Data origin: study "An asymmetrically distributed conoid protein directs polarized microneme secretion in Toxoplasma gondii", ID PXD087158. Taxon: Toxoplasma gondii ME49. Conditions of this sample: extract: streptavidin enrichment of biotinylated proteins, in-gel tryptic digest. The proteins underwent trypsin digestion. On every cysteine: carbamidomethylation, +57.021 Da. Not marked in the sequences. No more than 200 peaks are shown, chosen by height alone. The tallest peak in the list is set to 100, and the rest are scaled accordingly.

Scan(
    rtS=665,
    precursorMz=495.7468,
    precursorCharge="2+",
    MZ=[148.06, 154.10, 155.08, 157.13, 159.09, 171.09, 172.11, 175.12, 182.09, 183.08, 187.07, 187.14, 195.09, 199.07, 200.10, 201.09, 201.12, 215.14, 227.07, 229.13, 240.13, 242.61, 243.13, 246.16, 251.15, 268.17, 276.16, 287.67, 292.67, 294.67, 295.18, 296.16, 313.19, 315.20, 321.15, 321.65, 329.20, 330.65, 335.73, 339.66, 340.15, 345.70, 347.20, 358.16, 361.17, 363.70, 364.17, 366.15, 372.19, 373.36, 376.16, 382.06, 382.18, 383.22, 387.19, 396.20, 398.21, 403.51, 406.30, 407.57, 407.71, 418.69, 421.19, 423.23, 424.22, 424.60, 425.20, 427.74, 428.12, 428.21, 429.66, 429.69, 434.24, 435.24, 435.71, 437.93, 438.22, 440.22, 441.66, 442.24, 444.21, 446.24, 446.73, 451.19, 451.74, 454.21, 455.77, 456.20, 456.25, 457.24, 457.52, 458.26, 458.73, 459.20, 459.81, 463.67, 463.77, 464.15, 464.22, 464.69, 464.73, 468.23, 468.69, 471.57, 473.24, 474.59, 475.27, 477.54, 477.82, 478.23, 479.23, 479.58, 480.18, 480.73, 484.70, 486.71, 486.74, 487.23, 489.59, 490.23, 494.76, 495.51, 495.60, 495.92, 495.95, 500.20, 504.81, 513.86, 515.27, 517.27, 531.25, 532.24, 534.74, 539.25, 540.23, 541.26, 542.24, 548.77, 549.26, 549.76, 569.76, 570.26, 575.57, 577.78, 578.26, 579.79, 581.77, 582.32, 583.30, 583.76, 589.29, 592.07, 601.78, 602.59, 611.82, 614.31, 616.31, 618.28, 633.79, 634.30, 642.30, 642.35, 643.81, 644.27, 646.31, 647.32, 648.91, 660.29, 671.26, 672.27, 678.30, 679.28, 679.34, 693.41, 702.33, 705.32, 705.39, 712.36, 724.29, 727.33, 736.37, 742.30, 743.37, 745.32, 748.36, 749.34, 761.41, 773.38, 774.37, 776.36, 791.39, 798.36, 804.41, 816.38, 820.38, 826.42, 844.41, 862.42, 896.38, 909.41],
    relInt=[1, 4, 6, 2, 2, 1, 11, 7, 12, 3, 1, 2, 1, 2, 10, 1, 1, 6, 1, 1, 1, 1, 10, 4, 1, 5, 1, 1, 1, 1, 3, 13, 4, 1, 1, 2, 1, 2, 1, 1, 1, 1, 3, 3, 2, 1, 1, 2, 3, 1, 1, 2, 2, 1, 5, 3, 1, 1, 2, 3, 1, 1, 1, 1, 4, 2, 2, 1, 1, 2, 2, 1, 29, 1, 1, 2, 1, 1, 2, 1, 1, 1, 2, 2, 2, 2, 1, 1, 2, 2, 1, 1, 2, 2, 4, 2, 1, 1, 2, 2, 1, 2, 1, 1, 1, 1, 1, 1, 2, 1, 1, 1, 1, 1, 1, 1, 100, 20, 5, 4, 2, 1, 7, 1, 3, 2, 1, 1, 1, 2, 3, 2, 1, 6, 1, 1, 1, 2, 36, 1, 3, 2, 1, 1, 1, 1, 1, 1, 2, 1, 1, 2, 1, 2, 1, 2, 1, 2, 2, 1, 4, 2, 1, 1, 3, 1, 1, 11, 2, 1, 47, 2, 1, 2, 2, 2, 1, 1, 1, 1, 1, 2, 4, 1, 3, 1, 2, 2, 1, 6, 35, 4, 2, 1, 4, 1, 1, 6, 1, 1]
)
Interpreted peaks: y1 +R at 175.12; y2 +A at 246.16; y3 +T at 347.20; y4 +S at 434.24; y5 +D at 549.26; y6 +E at 678.30; y6++ at 339.66; y7 +L at 791.39; y7++ at 396.20; y8 +A at 862.42; b2 +QA at 200.10; b3 +L at 313.19; b8 at 816.38; y2-NH3 at 229.13; y3-H2O at 329.20; y5-H2O at 531.25; y5-NH3 at 532.24; y6-H2O at 660.29; y6-H2O++ at 330.65; y7-H2O at 773.38; y7-NH3 at 774.37; y7-H2O++ at 387.19; y8-H2O at 844.41; b2-H2O at 182.09; b2-NH3 at 183.08; b3-H2O at 295.18; b3-NH3 at 296.16; b4-H2O at 424.22; b4-NH3 at 425.20; b5-H2O at 539.25; b5-NH3 at 540.23; b7-H2O at 727.33; b8-H2O at 798.36; a2 at 172.11; precursor-H2O++ at 486.74; precursor-NH3++ at 487.23; internal-LE-CO at 215.14; internal-LE at 243.13; internal-LED-H2O at 340.15; internal-LED at 358.16; y4 13C at 435.24
Match: QALEDSTAR, firm, 99%
Mass error: +1.3 ppm
Share of listed intensity explained: 61%
Source protein: Chorein N-terminal domain-containing protein (TGME49_291180, S8F0C5)
Position in protein: 2127-2135
Protein's organism: Toxoplasma gondii
Order not fixed by the main ion series: none